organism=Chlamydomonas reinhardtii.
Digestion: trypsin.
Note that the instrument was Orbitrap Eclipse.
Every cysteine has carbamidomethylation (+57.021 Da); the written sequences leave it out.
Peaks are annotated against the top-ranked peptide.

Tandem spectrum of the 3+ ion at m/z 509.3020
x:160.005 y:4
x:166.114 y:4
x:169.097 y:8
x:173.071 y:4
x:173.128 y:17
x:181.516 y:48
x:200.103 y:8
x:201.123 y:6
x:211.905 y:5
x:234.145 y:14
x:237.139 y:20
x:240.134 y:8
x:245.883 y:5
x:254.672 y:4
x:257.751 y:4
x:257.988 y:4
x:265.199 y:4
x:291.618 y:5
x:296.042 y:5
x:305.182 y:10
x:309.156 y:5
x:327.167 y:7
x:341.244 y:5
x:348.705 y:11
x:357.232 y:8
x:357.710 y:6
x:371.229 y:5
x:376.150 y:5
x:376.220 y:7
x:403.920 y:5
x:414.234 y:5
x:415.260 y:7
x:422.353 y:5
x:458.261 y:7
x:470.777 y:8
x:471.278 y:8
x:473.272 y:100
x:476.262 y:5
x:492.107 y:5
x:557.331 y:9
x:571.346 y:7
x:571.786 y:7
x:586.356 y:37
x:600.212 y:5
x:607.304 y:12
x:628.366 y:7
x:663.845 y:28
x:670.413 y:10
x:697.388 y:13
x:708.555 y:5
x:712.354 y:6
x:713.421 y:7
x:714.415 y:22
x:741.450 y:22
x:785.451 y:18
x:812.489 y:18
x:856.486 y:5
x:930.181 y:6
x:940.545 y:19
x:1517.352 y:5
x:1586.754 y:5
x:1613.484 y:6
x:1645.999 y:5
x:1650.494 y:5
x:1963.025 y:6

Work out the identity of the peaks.
234.15 y(2), 305.18 y(3), 376.22 y(4), 473.27 y(5), 237.14 y(5)²⁺, 586.36 y(6), 714.42 y(7), 357.71 y(7)²⁺, 785.45 y(8), 856.49 y(9), 557.33 b(5), 670.41 b(6), 741.45 b(7), 371.23 b(7)²⁺, 812.49 b(8), 940.55 b(9), 470.78 b(9)²⁺, 697.39 y(7)-NH3, 348.71 y(7)-H2O²⁺, 169.10 b(2)-H2O, 200.10 internal-AQ, 240.13 internal-PAA, 327.17 internal-PAAS, 458.26 internal-SKEL, 471.28 b(9)²⁺+i

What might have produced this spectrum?
#1 VSKELLAAQLPAASK 99%